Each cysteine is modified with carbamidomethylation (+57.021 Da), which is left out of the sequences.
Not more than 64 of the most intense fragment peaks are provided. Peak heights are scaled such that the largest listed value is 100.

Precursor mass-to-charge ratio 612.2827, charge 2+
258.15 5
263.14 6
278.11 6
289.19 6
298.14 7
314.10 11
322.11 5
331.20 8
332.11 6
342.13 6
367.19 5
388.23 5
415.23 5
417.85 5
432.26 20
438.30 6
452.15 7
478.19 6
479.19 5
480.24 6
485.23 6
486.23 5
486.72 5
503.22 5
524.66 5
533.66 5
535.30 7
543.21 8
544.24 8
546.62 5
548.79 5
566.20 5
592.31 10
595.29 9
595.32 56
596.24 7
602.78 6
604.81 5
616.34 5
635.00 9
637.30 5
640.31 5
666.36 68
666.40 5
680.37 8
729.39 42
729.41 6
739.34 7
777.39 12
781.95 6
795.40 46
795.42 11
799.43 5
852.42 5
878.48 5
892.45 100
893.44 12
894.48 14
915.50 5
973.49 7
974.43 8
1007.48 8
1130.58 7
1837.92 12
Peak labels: {"298.14": "int PEA", "314.10": "b3-H2O", "332.11": "b3", "342.13": "int DPE", "415.23": "y4-NH3", "432.26": "y4", "595.32": "y5", "666.36": "y6", "777.39": "y7-H2O", "795.40": "y7", "892.45": "y8", "1007.48": "y9"}
Putative IDs:
1. DTDPEAYTVGR: near certain
Calculated monoisotopic mass: 1222.5466 Da | Precursor error: +3.5 ppm | Explained intensity: 48% | Bond coverage: 6 of 10 | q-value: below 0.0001 | Order taken from the database: D1-T2, T8-R11

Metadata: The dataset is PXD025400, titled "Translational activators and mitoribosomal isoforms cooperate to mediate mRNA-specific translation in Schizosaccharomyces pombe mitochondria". Derived from Schizosaccharomyces pombe 927. The study identifies translational activators (Cbp7, Cbp8) and partners controlling Cytb and Cox1 synthesis in fission yeast mitochondria. cMyc-tagged Cbp7, Mrh5 and Ppr4 were immunoprecipitated from mitochondrial extracts, with an untagged wild type as control, and co-purifying proteins were identified by LC-MS/MS. Sample conditions: material: mitochondria; extract: anti-cMyc immunoprecipitate. Digestion of the proteins employed trypsin. The peptides were measured on timsTOF Pro.